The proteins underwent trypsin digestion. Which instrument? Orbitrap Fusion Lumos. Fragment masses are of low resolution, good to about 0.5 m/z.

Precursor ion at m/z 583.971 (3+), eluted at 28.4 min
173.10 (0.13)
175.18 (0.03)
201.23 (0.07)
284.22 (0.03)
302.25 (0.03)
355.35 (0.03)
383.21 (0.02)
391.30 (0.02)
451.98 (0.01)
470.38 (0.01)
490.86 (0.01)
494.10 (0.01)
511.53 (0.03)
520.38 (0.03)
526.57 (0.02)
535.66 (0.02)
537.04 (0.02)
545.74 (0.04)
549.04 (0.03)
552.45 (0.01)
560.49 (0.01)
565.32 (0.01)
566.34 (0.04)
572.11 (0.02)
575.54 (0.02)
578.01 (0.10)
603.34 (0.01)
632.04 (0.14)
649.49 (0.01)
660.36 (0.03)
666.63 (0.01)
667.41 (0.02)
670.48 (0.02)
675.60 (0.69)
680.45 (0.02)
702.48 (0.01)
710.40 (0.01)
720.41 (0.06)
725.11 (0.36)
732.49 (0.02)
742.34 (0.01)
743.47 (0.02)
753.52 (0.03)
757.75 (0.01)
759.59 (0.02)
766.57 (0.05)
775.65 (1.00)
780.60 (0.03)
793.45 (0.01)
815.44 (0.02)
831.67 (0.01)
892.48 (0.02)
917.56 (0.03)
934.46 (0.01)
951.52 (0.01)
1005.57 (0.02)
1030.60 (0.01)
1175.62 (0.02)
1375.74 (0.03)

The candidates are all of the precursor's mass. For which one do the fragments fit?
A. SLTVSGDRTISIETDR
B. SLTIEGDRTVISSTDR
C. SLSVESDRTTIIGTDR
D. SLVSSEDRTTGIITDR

(A)
Matched b and y fragment ions: 18 for A, 12 for B, 7 for C and 7 for D.

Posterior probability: 0.99
Peak annotations:
175.18 y1
520.38 y4
720.41 y6
545.74 y9++
632.04 y11++
675.60 y12++
725.11 y13++
775.65 y14++
201.23 b2
302.25 b3
660.36 b7
917.56 b9
1030.60 b10
766.57 y14-H2O++
284.22 b3-H2O
173.10 a2
578.01 p-H2O+++